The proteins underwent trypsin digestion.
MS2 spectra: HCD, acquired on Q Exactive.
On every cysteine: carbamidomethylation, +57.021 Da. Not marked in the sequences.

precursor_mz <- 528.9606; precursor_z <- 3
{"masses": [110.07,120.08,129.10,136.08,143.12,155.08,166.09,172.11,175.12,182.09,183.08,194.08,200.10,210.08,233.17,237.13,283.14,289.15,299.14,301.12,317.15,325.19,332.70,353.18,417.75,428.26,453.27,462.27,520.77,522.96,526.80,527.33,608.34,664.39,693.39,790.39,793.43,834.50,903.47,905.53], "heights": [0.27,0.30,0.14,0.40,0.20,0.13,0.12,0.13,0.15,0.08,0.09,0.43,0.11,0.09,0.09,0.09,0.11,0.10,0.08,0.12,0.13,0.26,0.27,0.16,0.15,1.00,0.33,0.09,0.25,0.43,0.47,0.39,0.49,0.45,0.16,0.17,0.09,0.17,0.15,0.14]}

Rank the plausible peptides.
QAGLYFAGIHVPVGR
Confidence: 99%

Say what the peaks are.
175.12 (y1); 428.26 (y4); 527.33 (y5); 664.39 (y6); 332.70 (y6++); 834.50 (y8); 417.75 (y8++); 905.53 (y9); 453.27 (y9++); 526.80 (y10++); 608.34 (y11++); 693.39 (y13++); 200.10 (b2); 182.09 (b2-H2O); 183.08 (b2-NH3); 353.18 (b4-NH3); 790.39 (b8-H2O); 903.47 (b9-H2O); 520.77 (b10-H2O++); 172.11 (a2); 522.96 (precursor-H2O+++); 237.13 (internal-HV); 110.07 (imm H); 120.08 (imm F); 136.08 (imm Y)

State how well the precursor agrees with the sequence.
The deviation from the calculated m/z of 528.9597 is +1.7 ppm.